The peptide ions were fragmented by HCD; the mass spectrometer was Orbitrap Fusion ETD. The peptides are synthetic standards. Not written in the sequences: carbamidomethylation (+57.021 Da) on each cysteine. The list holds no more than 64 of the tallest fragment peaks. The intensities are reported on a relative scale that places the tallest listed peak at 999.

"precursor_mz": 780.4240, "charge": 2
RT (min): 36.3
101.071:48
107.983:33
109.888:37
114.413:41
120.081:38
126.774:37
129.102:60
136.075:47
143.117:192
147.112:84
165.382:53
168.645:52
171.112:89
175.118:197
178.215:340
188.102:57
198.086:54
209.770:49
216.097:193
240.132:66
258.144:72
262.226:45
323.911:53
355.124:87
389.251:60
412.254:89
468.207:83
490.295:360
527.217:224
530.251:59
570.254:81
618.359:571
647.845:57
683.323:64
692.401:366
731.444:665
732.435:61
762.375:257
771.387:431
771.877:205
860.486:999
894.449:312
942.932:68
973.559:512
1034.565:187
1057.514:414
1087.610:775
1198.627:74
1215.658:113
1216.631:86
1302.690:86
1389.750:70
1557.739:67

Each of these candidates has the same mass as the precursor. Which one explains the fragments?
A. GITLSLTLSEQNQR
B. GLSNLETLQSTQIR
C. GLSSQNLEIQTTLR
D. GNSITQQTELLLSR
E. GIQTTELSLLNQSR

Best fit: C
Matches among the b and y ions: 3 for A, 5 for B, 13 for C, 2 for D and 3 for E.

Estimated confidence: 99%
Fragment assignments: y1 175.118; y3 389.251; y4 490.295; y5 618.359; y6 731.444; y7 860.486; y8 973.559; y9 1087.610; y10 1215.658; y11 1302.690; y12 1389.750; b2 171.112; b3 258.144; y10-NH3 1198.627; b3-H2O 240.132; b6-NH3 570.254; b7-NH3 683.323; a2 143.117; int(SQ-CO) 188.102; int(SQ-H2O) 198.086; int(SQ) 216.097; imm(Q) 101.071